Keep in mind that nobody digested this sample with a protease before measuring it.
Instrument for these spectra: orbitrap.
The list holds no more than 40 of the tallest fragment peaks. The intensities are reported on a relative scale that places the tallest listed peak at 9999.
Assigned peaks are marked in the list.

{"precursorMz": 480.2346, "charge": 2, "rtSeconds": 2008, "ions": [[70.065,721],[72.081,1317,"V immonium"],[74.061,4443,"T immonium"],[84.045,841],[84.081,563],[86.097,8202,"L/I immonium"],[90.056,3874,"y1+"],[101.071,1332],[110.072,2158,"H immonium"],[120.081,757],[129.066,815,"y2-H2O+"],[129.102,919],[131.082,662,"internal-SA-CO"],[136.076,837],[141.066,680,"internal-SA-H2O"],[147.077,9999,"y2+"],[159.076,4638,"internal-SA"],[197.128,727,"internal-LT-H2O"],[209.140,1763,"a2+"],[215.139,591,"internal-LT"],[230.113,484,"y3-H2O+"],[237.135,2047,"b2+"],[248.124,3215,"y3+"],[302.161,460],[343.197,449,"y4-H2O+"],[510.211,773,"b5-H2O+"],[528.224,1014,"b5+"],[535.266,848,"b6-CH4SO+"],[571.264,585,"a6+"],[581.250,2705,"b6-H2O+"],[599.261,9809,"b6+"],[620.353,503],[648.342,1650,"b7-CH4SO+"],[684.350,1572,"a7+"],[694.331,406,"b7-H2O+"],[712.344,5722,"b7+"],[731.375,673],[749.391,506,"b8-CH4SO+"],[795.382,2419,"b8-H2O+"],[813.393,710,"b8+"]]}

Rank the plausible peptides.
HVM[+15.9949]GSALTGA
How sure: high, 99%
Other candidates: n/a

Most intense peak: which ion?
The ion observed at m/z 147.077 is y2+. It represents the last 2 residues (GA), charge 1+.